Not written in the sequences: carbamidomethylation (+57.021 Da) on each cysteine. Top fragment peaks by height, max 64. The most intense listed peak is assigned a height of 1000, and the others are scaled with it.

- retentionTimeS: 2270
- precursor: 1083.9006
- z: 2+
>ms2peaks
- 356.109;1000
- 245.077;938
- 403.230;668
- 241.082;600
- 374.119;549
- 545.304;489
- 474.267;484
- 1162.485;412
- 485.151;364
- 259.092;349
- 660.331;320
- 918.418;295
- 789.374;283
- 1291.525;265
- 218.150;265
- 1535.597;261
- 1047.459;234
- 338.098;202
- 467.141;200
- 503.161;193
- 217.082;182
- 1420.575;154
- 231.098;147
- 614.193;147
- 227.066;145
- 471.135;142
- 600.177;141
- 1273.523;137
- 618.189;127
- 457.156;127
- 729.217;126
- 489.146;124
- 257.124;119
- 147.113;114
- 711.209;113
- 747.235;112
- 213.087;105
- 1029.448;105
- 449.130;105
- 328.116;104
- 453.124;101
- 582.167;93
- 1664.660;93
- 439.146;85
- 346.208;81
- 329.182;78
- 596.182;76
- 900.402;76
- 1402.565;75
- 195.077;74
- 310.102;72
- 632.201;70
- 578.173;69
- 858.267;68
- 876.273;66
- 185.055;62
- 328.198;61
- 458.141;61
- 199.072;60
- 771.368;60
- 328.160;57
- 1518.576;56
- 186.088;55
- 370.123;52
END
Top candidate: EEDEEDEEDEEEDAAGQAK
Confidence in the match: secure
Mods: none | Elemental formula: C83H123N21O47 | Cleavages seen: 17 of 18 | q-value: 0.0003 | Protein match: Calreticulin (CALR, F6TQR2) | Location: 323-341 | Precursor neutral mass: 2165.787 Da
Peak assignments:
147.113 → y1+
186.088 → int GQ
217.082 → int ED-CO
218.150 → y2+
227.066 → int ED-H2O
231.098 → a2+
241.082 → b2-H2O+
245.077 → int ED
257.124 → int AGQ
259.092 → b2+
328.160 → int AAGQ
328.198 → y3-H2O+
329.182 → y3-NH3+
346.208 → y3+
356.109 → b3-H2O+
374.119 → b3+
403.230 → y4+
474.267 → y5+
485.151 → b4-H2O+
489.146 → int DEED
503.161 → b4+
545.304 → y6+
614.193 → b5-H2O+
632.201 → b5+
660.331 → y7+
729.217 → b6-H2O+
747.235 → b6+
771.368 → y8-H2O+
789.374 → y8+
858.267 → b7-H2O+
876.273 → b7+
900.402 → y9-H2O+
918.418 → y9+
1029.448 → y10-H2O+
1047.459 → y10+
1162.485 → y11+
1273.523 → y12-H2O+
1291.525 → y12+
1402.565 → y13-H2O+
1420.575 → y13+
1518.576 → y14-NH3+
1535.597 → y14+

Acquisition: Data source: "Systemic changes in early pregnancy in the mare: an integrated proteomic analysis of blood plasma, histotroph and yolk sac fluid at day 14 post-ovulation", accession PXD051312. The sample material stems from Equus caballus. The digesting enzyme was trypsin. Fragmentation: HCD.